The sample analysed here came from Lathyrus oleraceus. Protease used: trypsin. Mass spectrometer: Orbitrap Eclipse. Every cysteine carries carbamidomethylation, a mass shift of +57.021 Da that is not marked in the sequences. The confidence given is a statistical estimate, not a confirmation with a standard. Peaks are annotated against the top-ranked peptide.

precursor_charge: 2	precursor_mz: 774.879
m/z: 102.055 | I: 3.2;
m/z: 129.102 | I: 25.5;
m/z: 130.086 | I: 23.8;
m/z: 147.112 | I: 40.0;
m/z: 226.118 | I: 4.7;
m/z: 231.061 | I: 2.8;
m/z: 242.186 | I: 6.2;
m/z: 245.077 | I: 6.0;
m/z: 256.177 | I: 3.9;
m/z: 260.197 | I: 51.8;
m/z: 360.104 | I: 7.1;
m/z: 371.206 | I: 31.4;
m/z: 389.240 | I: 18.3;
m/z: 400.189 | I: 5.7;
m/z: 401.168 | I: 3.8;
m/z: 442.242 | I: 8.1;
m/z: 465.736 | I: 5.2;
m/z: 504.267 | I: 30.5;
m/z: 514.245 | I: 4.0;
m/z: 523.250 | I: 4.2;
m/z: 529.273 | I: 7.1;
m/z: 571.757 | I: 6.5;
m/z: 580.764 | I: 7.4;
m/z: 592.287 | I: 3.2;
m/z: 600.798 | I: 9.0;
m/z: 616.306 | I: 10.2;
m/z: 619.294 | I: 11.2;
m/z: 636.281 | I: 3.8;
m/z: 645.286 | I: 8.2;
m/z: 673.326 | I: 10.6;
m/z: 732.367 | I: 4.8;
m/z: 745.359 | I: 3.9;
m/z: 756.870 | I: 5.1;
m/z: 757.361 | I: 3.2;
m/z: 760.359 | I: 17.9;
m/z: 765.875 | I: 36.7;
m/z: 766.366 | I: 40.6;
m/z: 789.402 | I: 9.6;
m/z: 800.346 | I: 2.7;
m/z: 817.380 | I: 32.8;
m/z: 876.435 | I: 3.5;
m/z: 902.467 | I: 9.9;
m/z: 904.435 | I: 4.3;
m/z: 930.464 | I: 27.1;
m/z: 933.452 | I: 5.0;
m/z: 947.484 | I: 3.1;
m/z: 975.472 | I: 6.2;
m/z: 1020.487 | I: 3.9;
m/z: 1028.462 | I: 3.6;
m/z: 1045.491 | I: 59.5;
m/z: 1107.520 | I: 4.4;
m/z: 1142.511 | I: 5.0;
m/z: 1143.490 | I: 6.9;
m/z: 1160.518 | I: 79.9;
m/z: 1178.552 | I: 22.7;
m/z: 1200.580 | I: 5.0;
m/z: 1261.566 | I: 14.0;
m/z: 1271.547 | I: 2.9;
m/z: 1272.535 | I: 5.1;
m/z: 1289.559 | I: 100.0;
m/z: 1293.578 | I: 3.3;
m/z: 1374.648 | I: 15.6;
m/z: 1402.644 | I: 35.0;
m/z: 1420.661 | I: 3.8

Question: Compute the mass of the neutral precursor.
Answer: 1547.743 Da, obtained as 2 × (m/z − 1.00728).

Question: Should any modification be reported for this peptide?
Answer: No, none.

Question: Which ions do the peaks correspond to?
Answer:
147.11 y1 +K
260.20 y2 +L
389.24 y3 +E
504.27 y4 +D
619.29 y5 +D
789.40 y7 +GL
876.44 y8 +S
933.45 y9 +G
1020.49 y10 +S
1107.52 y11 +S
1178.55 y12 +A
1293.58 y13 +D
256.18 b2 +RV
371.21 b3 +D
442.24 b4 +A
529.27 b5 +S
616.31 b6 +S
673.33 b7 +G
760.36 b8 +S
817.38 b9 +G
930.46 b10 +L
465.74 b10²⁺
1045.49 b11 +D
523.25 b11²⁺
1160.52 b12 +D
580.76 b12²⁺
1289.56 b13 +E
645.29 b13²⁺
1402.64 b14 +L
129.10 y1-H2O
130.09 y1-NH3
242.19 y2-H2O
1374.65 y14-H2O
800.35 b9-NH3
400.19 b9-H2O²⁺
1028.46 b11-NH3
514.25 b11-H2O²⁺
1142.51 b12-H2O
1143.49 b12-NH3
571.76 b12-H2O²⁺
1271.55 b13-H2O
1272.54 b13-NH3
636.28 b13-H2O²⁺
732.37 a8
902.47 a10
1261.57 a13
765.88 p-H2O²⁺
766.37 p-NH3²⁺
231.06 int. DD
245.08 int. DE
360.10 int. DDE
401.17 int. GLDD
102.06 imm(E)

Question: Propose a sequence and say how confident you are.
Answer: RVDASSGSGLDDELK
Probability correct: 0.99

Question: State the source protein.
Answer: Acetyl-coenzyme A carboxylase carboxyl transferase subunit alpha, chloroplastic (ACCA, Q41008, Pisum sativum), residues 721 to 735; number of other genes with the same peptide: 1.

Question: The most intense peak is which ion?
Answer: For m/z 1289.559, the assignment is b13: the first 13 residues (RVDASSGSGLDDE), charge 1+.

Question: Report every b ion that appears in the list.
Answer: b2, b3, b4, b5, b6, b7, b8, b9, b10, b11, b12, b13 and b14.